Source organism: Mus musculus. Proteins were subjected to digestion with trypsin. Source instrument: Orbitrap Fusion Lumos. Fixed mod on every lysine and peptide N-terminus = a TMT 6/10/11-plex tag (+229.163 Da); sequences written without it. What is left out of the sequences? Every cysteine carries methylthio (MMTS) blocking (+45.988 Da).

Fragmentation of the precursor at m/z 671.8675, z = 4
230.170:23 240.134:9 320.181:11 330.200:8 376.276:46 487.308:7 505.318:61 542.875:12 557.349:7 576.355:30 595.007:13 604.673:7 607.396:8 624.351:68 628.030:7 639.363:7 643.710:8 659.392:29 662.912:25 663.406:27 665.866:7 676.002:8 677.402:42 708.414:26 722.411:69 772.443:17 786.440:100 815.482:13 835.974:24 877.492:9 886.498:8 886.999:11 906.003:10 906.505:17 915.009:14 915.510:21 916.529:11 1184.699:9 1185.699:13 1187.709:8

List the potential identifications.
VLDRPGPPEGPVQVTGVT[+79.9663]AEK (probable, 90%); VLDRPGPPEGPVQVT[+79.9663]GVTAEK (outside chance, 5%)
The fragments leave the site open.

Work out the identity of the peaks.
376.276 -> y1, 505.318 -> y2, 576.355 -> y3, 557.349 -> b3, 624.351 -> b10^2+, 722.411 -> b12^2+, 786.440 -> b13^2+, 835.974 -> b14^2+, 886.498 -> b15^2+, 915.009 -> b16^2+, 487.308 -> y2-18, 659.392 -> y4-98, 330.200 -> y4-98^2+, 815.482 -> y6-98, 916.529 -> y7-98, 877.492 -> b15-18^2+, 906.003 -> b16-18^2+, 230.170 -> whole tag, 886.999 -> b15^2+ isotope, 906.505 -> b16-18^2+ isotope, 915.510 -> b16^2+ isotope

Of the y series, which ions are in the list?
y1, y2 and y3.